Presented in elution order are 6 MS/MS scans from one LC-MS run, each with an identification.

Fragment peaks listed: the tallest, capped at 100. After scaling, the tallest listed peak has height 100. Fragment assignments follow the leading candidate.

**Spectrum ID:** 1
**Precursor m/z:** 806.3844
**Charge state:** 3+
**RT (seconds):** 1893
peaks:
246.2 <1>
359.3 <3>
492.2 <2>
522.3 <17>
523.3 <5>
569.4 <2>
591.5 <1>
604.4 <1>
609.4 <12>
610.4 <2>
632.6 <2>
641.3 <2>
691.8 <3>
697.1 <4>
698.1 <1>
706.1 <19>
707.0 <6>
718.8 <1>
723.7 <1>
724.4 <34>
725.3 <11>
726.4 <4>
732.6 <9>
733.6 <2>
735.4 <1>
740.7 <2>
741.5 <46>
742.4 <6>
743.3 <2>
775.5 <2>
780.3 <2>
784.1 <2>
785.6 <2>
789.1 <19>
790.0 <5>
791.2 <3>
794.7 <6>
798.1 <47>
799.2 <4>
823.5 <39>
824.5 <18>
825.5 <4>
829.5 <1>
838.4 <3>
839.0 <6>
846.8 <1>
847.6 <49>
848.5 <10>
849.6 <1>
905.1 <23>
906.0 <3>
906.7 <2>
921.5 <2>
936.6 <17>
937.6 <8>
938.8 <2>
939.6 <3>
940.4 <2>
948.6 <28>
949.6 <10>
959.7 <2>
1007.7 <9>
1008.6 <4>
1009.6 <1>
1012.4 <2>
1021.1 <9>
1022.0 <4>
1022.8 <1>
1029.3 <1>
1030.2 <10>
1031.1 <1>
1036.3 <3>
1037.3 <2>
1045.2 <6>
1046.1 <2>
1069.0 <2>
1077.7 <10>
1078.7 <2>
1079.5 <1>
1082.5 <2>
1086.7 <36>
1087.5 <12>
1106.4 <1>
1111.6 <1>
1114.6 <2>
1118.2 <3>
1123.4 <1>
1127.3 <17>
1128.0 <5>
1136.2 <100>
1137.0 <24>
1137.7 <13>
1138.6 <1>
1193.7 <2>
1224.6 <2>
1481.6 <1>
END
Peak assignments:
| m/z | ion |
|---|---|
| 1136.2 | b22++ |
| 847.6 | b17++ |
| 798.1 | b16++ |
| 741.5 | b15++ |
| 823.5 | y7 |
| 1086.7 | b21++ |
| 724.4 | y6 |
| 948.6 | b19++ |
| 905.1 | b18++ |
| 789.1 | b16-H2O++ |
| 706.1 | b14++ |
| 824.5 | y7 M+1 |
| 936.6 | y8 |
| 1127.3 | b22-H2O++ |
| 522.3 | y4 |
| 1137.7 | b11 |
| 609.4 | y5 |
| 725.3 | y6 M+1 |
| 1077.7 | b21-H2O++ |
| 1030.2 | b20++ |
| 1021.1 | b20-H2O++ |
| 1007.7 | y9 |
| 732.6 | b15-H2O++ |
| 937.6 | y8 M+1 |
| 1045.2 | y19++ |
| 523.3 | y4 M+1 |
| 1008.6 | y9 M+1 |
| 359.3 | y3 |
| 838.4 | b17-H2O++ |
| 939.6 | b19-H2O++ |
| 921.5 | b9 |
| 610.4 | y5 M+1 |
| 1193.7 | y11 |
| 1138.6 | b11 M+1 |
| 1481.6 | b15 |
Plausible peptides:
1. DGGVYDKADDTSGEALVDSYLVK (99%)
Modifications: none

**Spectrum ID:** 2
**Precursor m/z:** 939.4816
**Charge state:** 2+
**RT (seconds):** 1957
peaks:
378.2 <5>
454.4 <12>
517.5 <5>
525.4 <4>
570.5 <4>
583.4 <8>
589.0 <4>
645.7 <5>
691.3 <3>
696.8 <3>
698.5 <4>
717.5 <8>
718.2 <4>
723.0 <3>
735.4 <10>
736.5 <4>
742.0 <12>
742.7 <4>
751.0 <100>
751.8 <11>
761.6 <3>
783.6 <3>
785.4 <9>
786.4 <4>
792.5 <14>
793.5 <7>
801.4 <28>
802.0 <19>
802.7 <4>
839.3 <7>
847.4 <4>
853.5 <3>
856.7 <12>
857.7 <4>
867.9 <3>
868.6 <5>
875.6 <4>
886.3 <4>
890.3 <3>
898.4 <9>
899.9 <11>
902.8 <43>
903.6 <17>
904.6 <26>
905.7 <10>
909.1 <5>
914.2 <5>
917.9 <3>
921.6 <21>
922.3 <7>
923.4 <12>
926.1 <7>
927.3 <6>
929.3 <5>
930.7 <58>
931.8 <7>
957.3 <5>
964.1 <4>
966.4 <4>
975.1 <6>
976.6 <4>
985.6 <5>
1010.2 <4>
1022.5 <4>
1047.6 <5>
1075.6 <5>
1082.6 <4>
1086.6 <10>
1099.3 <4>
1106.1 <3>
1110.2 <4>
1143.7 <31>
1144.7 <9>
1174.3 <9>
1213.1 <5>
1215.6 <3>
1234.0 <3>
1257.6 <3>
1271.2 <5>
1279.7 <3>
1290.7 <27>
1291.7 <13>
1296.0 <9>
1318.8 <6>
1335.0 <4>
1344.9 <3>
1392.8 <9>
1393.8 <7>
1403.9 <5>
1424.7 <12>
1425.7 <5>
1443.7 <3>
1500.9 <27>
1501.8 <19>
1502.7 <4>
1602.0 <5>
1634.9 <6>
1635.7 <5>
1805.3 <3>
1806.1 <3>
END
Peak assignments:
| m/z | ion |
|---|---|
| 751.0 | y14++ |
| 930.7 | precursor-H2O++ |
| 1143.7 | y11 |
| 801.4 | y15++ |
| 1500.9 | y14 |
| 1290.7 | y12 |
| 1501.8 | y14 M+1 |
| 792.5 | b7 |
| 1291.7 | y12 M+1 |
| 1424.7 | b13 |
| 856.7 | y8 |
| 742.0 | y14-H2O++ |
| 454.4 | y4 |
| 1086.6 | y10 |
| 735.4 | b6 |
| 1144.7 | y11 M+1 |
| 785.4 | y7 |
| 583.4 | y5 |
| 717.5 | b6-H2O |
| 793.5 | b7 M+1 |
| 1634.9 | b15 |
| 1075.6 | b10-H2O |
| 1403.9 | y13 |
| 1425.7 | b13 M+1 |
| 1635.7 | b15 M+1 |
| 985.6 | y9 |
| 378.2 | b3 |
| 1602.0 | y15 |
| 1022.5 | b9 |
| 875.6 | b8-H2O |
| 736.5 | b6 M+1 |
| 570.5 | b5-H2O |
| 857.7 | y8 M+1 |
| 786.4 | y7 M+1 |
| 698.5 | y6 |
Plausible peptides:
1. YLTPIFGTEASDEPLPK (99%)
Modifications: none

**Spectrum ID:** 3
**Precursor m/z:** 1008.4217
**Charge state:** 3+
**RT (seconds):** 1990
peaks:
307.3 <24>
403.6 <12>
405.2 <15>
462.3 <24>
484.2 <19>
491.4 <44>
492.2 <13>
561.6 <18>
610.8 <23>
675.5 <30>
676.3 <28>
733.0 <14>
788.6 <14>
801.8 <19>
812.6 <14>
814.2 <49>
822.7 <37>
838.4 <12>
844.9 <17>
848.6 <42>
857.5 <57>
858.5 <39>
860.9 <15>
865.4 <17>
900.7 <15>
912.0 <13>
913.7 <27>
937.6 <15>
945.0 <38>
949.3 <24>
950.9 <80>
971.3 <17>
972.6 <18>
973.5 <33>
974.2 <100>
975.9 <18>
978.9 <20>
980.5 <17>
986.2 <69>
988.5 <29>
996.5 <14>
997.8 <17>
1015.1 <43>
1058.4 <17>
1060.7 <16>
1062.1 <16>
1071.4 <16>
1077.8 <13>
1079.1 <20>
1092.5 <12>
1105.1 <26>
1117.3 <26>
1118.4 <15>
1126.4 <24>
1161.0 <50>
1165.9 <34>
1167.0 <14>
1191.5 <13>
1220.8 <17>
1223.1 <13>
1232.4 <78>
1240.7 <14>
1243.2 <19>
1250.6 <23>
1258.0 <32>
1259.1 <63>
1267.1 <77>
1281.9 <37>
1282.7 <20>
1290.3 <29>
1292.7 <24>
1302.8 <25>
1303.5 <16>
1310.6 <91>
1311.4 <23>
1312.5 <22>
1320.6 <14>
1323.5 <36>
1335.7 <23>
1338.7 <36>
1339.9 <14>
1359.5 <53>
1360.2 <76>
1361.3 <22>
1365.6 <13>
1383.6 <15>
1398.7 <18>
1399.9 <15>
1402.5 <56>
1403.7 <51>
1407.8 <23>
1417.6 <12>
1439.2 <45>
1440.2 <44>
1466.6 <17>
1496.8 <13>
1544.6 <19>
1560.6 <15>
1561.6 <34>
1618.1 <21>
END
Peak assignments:
| m/z | ion |
|---|---|
| 1310.6 | b12 |
| 950.9 | y17++ |
| 1267.1 | b24++ |
| 857.5 | y16++ |
| 1359.5 | b26++ |
| 1161.0 | y21++ |
| 814.2 | y15++ |
| 1439.2 | b27++ |
| 491.4 | y4 |
| 973.5 | b18-H2O++ |
| 1258.0 | b24-H2O++ |
| 675.5 | y6 |
| 1117.3 | b21++ |
| 307.3 | y2 |
| 1335.7 | y12 |
| 610.8 | y11++ |
| 1079.1 | y20++ |
| 978.9 | y18++ |
| 844.9 | b16++ |
| 1060.7 | y10 or b20++ |
| 1560.6 | b14 |
| 996.5 | b9 |
Plausible peptides:
1. SM(ox)GEGPEYEAGWSYGADC(cam)GVNDLAAIC(cam)K (99%)
Modifications: oxidation on M2, carbamidomethylation on C18 and carbamidomethylation on C27

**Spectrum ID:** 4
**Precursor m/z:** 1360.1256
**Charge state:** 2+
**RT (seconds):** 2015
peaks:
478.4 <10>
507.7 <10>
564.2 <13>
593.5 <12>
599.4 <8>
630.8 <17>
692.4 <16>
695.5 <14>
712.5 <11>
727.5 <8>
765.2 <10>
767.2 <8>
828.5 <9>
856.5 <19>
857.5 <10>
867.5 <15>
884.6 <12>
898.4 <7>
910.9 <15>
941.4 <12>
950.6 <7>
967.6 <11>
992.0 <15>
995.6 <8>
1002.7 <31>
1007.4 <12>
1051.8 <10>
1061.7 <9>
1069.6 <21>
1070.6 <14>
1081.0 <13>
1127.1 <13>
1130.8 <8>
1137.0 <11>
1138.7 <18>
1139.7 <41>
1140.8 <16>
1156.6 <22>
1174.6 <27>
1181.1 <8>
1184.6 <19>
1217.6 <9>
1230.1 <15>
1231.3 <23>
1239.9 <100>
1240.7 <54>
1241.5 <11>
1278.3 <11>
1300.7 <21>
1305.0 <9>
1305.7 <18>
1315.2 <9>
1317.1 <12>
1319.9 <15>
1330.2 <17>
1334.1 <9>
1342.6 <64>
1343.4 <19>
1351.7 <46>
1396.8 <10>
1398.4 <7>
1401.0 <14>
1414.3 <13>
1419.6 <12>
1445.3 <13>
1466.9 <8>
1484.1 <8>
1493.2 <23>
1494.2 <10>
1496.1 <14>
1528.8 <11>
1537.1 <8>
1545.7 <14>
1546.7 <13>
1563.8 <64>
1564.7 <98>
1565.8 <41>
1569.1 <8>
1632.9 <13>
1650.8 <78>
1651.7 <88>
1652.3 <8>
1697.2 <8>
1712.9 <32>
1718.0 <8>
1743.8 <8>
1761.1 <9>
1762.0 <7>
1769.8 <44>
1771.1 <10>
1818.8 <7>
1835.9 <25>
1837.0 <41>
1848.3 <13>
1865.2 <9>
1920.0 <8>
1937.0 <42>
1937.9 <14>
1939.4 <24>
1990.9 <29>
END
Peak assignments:
| m/z | ion |
|---|---|
| 1239.9 | y22++ |
| 1651.7 | y14 M+1 |
| 1650.8 | y14 |
| 1563.8 | y13 |
| 1937.0 | y17 |
| 1002.7 | y8 |
| 1990.9 | y18-NH3 |
| 1174.6 | y10 |
| 1835.9 | y16 |
| 1156.6 | b11 |
| 1069.6 | b10 |
| 856.5 | a8 |
| 1138.7 | b11-H2O |
| 692.4 | y6 |
| 867.5 | b8-NH3 |
| 1070.6 | b10 M+1 |
| 1937.9 | y17 M+1 |
| 695.5 | b6-NH3 |
| 1545.7 | b14 or y13-H2O |
| 593.5 | y5 |
| 941.4 | b9 |
| 884.6 | b8 |
| 1528.8 | b14-NH3 |
| 712.5 | b6 |
| 1718.0 | b16 |
| 1920.0 | y17-NH3 |
| 599.4 | b5 |
| 1818.8 | y16-NH3 |
Plausible peptides:
1. QLPEMLATGQSPYEGDFYVTDTEK (99%)
Modifications: none

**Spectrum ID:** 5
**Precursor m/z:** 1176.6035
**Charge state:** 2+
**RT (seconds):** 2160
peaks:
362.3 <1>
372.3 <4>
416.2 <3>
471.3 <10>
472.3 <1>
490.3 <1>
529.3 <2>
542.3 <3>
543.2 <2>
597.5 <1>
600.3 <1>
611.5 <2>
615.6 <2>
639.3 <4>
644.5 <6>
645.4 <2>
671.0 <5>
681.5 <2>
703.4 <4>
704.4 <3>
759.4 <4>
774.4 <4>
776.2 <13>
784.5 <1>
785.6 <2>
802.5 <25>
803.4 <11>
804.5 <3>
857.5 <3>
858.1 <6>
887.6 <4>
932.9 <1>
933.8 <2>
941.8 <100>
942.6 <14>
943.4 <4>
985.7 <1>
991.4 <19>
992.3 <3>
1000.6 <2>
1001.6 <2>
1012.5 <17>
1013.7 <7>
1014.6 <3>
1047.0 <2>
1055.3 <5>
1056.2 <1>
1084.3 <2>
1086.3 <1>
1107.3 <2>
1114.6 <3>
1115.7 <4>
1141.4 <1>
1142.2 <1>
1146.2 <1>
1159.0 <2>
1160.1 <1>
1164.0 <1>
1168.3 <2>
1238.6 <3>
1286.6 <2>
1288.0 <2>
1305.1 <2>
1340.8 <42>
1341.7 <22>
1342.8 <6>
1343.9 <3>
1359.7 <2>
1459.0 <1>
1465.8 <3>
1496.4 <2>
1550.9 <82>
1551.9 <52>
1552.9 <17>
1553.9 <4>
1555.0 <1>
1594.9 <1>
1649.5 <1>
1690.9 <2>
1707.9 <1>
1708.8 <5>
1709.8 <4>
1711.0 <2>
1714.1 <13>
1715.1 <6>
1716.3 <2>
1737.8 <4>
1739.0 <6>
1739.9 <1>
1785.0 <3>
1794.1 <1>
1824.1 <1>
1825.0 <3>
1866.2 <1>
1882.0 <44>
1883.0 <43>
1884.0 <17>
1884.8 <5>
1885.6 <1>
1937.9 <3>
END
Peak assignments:
| m/z | ion |
|---|---|
| 941.8 | y16++ |
| 1550.9 | y13 |
| 1551.9 | y13 M+1 |
| 1882.0 | y16 |
| 1883.0 | y16 M+1 |
| 1340.8 | y11 |
| 802.5 | b7 |
| 1341.7 | y11 M+1 |
| 991.4 | y17++ |
| 1012.5 | b9 |
| 776.2 | y13++ |
| 1714.1 | y14 |
| 803.4 | b7 M+1 |
| 471.3 | b4 |
| 1013.7 | b9 M+1 |
| 1715.1 | y14 M+1 |
| 644.5 | y5 |
| 671.0 | y11++ |
| 1055.3 | y18++ |
| 1708.8 | b15 |
| 887.6 | y7 |
| 774.4 | a7 |
| 372.3 | b3 |
| 1709.8 | b15 M+1 |
| 639.3 | b6 |
| 759.4 | y6 |
| 1238.6 | b11 |
| 416.2 | y3 |
| 1114.6 | y9 |
| 1465.8 | b13 |
| 1785.0 | y15 |
| 857.5 | y14++ |
| 529.3 | y4 |
| 645.4 | y5 M+1 |
| 1000.6 | y8 |
| 1001.6 | y8 M+1 |
| 472.3 | b4 M+1 |
Plausible peptides:
1. GWQVPAYPLPENLQDDIIQR (99%)
Modifications: none

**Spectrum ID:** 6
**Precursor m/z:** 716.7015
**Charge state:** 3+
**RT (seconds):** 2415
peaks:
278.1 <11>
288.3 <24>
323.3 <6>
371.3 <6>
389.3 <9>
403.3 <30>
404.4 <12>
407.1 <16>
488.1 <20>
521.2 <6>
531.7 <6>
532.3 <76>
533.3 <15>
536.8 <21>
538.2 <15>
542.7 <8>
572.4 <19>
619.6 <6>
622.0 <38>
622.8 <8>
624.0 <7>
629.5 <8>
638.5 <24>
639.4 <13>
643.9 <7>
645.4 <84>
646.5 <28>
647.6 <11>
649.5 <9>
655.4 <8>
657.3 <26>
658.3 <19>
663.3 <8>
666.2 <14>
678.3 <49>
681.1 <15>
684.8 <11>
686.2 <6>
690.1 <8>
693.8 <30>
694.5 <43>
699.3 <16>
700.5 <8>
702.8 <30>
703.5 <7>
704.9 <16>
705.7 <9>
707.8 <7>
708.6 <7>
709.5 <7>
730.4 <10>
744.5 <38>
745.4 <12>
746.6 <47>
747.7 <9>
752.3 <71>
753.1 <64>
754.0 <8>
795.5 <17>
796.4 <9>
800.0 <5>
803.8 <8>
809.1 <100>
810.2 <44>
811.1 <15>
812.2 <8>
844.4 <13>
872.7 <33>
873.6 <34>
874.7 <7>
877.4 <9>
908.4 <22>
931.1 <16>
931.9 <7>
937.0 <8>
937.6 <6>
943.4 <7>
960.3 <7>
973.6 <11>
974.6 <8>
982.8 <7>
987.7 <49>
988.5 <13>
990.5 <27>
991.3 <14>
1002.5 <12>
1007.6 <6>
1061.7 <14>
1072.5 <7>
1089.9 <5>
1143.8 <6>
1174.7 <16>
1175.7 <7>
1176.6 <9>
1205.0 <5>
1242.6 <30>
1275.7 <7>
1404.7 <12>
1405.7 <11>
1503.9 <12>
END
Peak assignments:
| m/z | ion |
|---|---|
| 809.1 | b14++ |
| 645.4 | y5 |
| 532.3 | y4 |
| 752.3 | b13++ |
| 987.7 | b17++ |
| 746.6 | y12++ |
| 744.5 | y6 |
| 873.6 | b15++ or y7 |
| 403.3 | y3 |
| 702.8 | b12++ |
| 646.5 | y5 M+1 |
| 657.3 | b6 |
| 638.5 | b11++ |
| 288.3 | y2 |
| 931.1 | b16++ |
| 1174.7 | b10 |
| 533.3 | y4 M+1 |
| 1061.7 | b9 |
| 745.4 | y6 M+1 |
| 1503.9 | b13 |
| 1404.7 | b12 |
| 404.4 | y3 M+1 |
| 1405.7 | b12 M+1 |
| 973.6 | y16-H2O++ |
| 1175.7 | b10 M+1 |
| 1275.7 | b11 |
| 371.3 | a4 |
| 323.3 | y5++ |
| 800.0 | b14-H2O++ |
Plausible peptides:
1. IALTEEPFC(cam)LTEVIEDIR (99%)
Modifications: carbamidomethylation on C9

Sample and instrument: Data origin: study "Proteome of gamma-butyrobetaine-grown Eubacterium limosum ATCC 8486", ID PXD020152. The sample comes from Eubacterium limosum. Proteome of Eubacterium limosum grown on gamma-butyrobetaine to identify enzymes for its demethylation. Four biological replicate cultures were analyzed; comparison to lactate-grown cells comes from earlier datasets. Conditions of this sample: strain: ATCC 8486; genome: CP019962.1; material: cells; treatment: gamma-butyrobetaine as growth substrate; dose: 50 mM; medium: defined anaerobic low salt medium. Cleaved with trypsin. Spectrometer: Orbitrap Fusion. Fragment masses are of low resolution, good to about 0.5 m/z.